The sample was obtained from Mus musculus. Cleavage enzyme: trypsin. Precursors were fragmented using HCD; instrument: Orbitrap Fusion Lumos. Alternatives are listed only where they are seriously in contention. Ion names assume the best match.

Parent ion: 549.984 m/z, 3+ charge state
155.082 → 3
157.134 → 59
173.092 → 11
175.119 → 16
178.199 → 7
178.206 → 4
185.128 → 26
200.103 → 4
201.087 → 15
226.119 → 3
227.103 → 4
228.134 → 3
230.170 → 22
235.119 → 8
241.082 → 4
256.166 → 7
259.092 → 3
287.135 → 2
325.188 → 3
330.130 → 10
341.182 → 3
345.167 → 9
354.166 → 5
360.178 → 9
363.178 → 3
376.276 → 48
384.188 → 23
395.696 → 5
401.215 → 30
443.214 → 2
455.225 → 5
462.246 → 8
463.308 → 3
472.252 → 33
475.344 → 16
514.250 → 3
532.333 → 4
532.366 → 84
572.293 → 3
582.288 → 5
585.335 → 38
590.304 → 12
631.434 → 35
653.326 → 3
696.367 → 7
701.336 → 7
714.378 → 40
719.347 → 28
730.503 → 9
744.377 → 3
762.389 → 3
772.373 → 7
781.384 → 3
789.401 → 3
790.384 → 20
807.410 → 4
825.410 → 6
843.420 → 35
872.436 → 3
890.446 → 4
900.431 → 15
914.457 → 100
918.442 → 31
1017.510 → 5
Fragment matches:
| m/z | ion |
|---|---|
| 532.366 | y3 |
| 376.276 | y1 |
| 585.335 | y9-17^2+ |
| 631.434 | y4 |
| 918.442 | b8 |
| 719.347 | b6 |
| 230.170 | whole tag |
| 790.384 | b7 |
| 475.344 | y2 |
| 201.087 | int. EA |
| 900.431 | b8-18 |
| 590.304 | b5 |
| 173.092 | int. EA-28 |
| 345.167 | b3-18 |
| 360.178 | b6^2+ |
| 730.503 | y5 |
| 235.119 | b2 |
| 462.246 | b4 |
| 256.166 | int. VVG |
| 701.336 | b6-18 |
| 772.373 | b7-18 |
| 1017.510 | b9 |
| 395.696 | b7^2+ |
| 582.288 | int. PQVQE |
| 890.446 | a8 |
| 200.103 | int. AQ |
| 363.178 | b3 |
| 228.134 | int. QV |
| 226.119 | int. PQ |
| 762.389 | a7 |
| 325.188 | int. PQV |
| 572.293 | b5-18 |
| 653.326 | int. PQVQEA |
ID: HPQVQEAQVVGVK(tmt)
Conf.: 0.99
Chemical formula: C70[13C]4H123N20[15N]O21
Cleavages seen: 11 of 12
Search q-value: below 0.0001
Organism: Mus musculus